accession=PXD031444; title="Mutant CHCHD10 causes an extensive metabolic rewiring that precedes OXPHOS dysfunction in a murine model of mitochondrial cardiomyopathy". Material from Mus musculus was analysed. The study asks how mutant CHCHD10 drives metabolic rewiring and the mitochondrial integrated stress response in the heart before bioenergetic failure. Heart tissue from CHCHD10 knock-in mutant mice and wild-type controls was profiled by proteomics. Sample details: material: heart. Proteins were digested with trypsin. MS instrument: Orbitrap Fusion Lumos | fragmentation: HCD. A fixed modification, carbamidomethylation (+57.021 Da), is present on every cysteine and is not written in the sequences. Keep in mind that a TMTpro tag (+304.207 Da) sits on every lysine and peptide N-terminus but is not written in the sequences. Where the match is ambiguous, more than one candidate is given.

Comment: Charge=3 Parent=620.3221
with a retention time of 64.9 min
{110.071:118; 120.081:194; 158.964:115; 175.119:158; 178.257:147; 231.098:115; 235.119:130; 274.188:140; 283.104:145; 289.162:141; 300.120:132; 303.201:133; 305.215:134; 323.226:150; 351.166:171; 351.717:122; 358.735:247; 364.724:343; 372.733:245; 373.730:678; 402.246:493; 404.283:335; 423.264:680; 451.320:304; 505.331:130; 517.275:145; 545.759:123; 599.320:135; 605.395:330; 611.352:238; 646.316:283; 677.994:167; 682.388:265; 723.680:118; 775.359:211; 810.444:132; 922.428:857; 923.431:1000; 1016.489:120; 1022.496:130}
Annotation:
175.12: y1
289.16: y3
402.25: y4
517.28: y5
646.32: y6
775.36: y7
922.43: y8
404.28: b1
505.33: b2
120.08: imm. F
305.22: cleaved tag
923.43: y8 M+1
Best hit: VTM(ox)WVFEEDIGGR
Conf.: high, 90%
Modifications: oxidation on M3
Explained intensity: 41%
Bonds covered: 9 of 12
From protein: Glycerol-3-phosphate dehydrogenase [NAD(+)], cytoplasmic (Gpd1, P13707)
Residues: 36-48
Observed mass: 1857.944 Da